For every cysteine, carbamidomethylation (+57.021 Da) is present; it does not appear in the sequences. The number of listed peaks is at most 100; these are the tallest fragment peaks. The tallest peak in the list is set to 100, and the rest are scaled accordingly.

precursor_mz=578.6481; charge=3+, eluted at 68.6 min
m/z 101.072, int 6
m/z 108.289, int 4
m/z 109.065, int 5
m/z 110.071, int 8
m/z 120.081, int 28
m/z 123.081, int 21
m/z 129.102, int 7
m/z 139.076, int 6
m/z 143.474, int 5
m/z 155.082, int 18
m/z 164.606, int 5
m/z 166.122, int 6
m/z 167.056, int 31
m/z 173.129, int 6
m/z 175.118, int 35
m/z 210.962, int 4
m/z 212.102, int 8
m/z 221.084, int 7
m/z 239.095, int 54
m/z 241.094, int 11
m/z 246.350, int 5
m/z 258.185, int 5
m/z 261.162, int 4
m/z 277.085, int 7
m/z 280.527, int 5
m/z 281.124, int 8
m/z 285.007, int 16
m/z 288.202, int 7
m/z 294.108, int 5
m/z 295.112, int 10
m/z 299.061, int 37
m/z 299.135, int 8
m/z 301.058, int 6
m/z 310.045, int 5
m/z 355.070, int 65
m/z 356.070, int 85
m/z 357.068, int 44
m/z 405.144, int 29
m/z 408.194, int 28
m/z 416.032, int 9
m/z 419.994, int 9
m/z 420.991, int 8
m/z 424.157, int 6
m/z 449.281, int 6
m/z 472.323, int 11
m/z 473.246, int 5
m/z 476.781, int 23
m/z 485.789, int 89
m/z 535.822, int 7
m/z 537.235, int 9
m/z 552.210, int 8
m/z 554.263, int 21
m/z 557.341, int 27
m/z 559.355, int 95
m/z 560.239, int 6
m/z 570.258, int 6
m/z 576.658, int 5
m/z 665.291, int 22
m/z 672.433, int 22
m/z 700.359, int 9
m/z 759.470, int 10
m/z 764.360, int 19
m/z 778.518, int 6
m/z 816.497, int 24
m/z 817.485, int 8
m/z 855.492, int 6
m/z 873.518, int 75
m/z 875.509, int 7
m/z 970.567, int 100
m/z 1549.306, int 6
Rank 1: IFM[Oxidation]EQVPGGSLSALLR - very high, 99%
PTMs: oxidation on M3
Error: +2.5 ppm
Observed mass: 1732.922 Da
Order not shown by the fragments: I1-F2, A13-L14
Fragment annotation:
  101.072 imm. Q
  120.081 imm. F
  155.082 int. PG
  175.118 y1
  212.102 int. PGG
  261.162 b2
  277.085 int. M[Oxidation]E
  288.202 y2
  295.112 int. FM[Oxidation]
  299.135 int. PGGS
  405.144 int. M[Oxidation]EQ
  408.194 b3
  472.323 y4
  476.781 y10-H2O²⁺
  485.789 y10²⁺
  537.235 b4
  552.210 int. FM[Oxidation]EQ
  559.355 y5
  665.291 b5
  672.433 y6
  759.470 y7
  764.360 b6
  816.497 y8
  855.492 y9-H2O
  873.518 y9
  970.567 y10

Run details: Derived from Homo sapiens. Affinity or immunoprecipitation of ASK complexes from cell lysates, tryptic digestion, stable isotope-labelled peptide standards; size exclusion fractionation; LC-MS/MS on Q Exactive Plus with discovery and parallel reaction monitoring acquisition. Proteolysis: trypsin. Fragmentation method: HCD.